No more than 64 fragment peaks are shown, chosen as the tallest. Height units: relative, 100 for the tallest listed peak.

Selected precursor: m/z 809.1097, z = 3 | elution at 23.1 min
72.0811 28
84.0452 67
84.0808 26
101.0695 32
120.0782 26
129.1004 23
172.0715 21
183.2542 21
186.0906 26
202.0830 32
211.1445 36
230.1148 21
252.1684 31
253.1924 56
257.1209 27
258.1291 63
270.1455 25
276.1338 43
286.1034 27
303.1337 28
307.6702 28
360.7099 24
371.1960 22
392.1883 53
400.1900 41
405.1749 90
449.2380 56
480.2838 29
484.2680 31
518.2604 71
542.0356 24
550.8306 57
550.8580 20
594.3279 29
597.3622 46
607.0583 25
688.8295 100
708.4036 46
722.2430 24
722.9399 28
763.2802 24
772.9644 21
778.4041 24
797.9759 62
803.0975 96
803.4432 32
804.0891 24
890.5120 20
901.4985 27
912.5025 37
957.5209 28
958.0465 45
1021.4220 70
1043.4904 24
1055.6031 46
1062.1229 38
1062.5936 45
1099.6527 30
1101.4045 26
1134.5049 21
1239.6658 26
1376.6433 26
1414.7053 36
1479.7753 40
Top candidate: SNTPILVDGKDVMPEVNKVLEK (prob. 60%)
Fragment matches: immonium V 72.0811, immonium E-H2O 84.0452, immonium K-NH3 84.0808, b2 202.0830, b3-NH3 286.1034, b3 303.1337, b4 400.1900, b7-NH3 708.4036, prec-H2O 3+ 803.0975, prec-NH3 3+ 803.4432, y9 1055.6031, b12 1239.6658

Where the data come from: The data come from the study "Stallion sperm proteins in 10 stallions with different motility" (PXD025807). Sample organism: Equus caballus. Recorded for this sample: material: spermatozoa; method: reversed-phase UHPLC, positive ESI, Q-TOF, auto MS/MS, label-free. The digestion used trypsin. Fragmentation was done with CID.